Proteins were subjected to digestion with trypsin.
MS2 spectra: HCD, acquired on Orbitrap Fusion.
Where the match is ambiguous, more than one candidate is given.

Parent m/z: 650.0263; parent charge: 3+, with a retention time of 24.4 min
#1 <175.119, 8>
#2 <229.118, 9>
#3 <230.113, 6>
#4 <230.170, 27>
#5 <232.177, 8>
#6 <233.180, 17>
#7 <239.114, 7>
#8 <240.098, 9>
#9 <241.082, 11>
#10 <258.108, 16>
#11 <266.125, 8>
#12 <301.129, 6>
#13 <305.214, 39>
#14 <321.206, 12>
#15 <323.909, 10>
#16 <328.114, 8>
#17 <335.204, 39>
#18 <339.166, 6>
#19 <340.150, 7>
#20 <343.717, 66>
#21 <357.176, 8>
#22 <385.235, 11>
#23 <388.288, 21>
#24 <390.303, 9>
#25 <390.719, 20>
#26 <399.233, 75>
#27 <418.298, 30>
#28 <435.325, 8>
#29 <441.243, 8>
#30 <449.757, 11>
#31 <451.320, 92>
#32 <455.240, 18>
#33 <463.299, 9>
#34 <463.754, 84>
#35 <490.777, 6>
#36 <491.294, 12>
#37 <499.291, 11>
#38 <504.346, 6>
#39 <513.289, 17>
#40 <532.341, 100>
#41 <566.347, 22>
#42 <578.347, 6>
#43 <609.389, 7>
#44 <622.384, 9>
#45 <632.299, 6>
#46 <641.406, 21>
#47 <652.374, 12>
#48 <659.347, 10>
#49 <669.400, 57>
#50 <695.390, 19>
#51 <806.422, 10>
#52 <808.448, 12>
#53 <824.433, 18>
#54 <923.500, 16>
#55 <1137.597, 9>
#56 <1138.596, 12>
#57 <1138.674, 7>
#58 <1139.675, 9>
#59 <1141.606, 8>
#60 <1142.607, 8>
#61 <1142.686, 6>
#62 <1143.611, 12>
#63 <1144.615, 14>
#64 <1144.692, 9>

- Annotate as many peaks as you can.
  451.320 = y1; 566.347 = y2; 695.390 = y3; 824.433 = y4; 923.500 = y5; 418.298 = b1; 532.341 = b2; 669.400 = b3; 335.204 = b3(2+); 399.233 = b4(2+); 463.754 = b5(2+); 513.289 = b6(2+); 806.422 = y4-H2O; 652.374 = b3-NH3; 390.719 = b4-NH3(2+); 455.240 = b5-NH3(2+); 390.303 = a1; 504.346 = a2; 641.406 = a3; 229.118 = int(EV); 230.113 = int(QE-CO); 240.098 = int(QE-H2O); 258.108 = int(QE); 266.125 = int(HQ); 339.166 = int(QEV-H2O); 357.176 = int(QEV); 305.214 = intact tag

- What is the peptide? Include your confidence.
  * [+304.2071]-LNHQEVVEEDK[+304.2071] (firm)

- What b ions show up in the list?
  b1, b2, b3, b4, b5 and b6.